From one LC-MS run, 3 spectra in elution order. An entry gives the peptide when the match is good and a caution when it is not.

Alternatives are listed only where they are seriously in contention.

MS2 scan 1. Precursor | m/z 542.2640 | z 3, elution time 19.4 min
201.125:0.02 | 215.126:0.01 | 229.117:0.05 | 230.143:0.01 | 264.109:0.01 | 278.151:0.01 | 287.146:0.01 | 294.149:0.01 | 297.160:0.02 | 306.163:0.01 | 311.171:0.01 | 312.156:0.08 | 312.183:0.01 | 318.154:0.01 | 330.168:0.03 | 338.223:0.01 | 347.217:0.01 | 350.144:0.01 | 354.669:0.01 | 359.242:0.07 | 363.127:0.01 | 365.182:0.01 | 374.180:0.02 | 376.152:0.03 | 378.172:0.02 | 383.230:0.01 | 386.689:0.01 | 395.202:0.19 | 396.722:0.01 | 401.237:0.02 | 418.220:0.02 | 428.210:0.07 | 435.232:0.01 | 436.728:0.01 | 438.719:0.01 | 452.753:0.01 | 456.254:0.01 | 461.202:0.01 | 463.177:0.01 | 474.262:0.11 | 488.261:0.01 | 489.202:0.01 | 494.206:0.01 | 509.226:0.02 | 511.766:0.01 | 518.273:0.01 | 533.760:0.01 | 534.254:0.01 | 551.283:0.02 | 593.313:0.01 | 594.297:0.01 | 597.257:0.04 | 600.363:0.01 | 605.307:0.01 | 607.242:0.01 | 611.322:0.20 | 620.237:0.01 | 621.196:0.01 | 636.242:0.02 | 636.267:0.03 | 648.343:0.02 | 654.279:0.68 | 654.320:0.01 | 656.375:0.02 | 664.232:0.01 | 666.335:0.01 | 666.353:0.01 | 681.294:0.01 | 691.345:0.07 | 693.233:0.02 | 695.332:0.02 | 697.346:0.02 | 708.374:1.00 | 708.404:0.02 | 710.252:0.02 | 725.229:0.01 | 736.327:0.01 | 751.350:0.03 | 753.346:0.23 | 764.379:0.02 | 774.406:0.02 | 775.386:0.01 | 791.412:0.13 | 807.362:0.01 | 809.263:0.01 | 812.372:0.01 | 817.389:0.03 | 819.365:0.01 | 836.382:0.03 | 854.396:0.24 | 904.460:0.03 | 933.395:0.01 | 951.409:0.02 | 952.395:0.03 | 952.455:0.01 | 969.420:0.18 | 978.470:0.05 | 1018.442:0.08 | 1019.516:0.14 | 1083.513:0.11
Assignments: -
ID: no reliable match

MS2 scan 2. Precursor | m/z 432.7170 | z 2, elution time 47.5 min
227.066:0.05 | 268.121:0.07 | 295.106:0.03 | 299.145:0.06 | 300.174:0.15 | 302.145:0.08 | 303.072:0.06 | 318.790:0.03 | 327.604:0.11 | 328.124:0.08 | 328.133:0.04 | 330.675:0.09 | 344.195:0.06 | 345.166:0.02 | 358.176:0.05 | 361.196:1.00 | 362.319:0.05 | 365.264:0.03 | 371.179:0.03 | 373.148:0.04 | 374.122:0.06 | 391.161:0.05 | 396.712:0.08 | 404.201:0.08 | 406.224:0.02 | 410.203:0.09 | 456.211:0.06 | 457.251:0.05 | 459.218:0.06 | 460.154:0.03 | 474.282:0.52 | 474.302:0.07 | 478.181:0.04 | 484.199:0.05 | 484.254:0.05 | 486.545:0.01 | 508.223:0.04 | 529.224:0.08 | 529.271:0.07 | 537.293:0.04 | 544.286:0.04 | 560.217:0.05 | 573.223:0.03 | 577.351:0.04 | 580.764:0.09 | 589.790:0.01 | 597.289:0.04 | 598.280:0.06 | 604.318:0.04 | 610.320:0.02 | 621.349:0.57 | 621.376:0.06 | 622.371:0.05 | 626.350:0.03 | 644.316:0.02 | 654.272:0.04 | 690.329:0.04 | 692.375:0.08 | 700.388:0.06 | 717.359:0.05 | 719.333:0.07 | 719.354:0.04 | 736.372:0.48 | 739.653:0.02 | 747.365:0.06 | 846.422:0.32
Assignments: -
ID: unknown

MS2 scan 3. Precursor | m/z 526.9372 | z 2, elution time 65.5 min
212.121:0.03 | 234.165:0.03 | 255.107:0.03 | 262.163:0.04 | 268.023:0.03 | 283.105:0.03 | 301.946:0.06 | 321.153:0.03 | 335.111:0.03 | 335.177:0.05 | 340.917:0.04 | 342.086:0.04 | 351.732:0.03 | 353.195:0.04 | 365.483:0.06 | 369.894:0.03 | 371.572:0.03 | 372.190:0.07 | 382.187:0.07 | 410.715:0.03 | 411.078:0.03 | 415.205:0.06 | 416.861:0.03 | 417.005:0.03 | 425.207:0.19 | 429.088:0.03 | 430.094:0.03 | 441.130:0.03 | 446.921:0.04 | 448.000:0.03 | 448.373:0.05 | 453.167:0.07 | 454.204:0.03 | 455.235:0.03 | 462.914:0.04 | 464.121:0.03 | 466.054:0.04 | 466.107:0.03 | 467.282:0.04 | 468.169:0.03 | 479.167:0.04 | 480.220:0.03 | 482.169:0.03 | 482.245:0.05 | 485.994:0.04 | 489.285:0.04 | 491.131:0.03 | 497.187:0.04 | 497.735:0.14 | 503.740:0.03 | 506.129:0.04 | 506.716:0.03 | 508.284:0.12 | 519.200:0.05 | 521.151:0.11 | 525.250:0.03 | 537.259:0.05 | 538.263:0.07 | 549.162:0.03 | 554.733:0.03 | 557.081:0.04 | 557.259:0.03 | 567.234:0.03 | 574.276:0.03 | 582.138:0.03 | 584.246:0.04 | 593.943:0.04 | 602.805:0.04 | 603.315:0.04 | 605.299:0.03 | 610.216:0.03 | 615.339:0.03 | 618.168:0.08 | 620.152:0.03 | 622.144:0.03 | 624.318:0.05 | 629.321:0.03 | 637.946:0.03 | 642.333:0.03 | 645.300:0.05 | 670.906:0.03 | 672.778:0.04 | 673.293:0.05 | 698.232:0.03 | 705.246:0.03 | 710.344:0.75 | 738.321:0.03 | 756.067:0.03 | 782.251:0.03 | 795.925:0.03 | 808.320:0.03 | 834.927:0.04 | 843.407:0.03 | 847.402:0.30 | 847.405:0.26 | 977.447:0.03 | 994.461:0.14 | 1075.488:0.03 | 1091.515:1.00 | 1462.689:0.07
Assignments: -
ID: no confident match

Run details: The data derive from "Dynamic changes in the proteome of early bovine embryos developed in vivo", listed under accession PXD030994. Biological source: Bos taurus. Recorded for this sample: strain: Holstein (donor dams); material: pooled embryos; setting: developed in vivo; time: 8-12 cell stage. Enzyme: trypsin. Spectra were acquired on timsTOF Pro.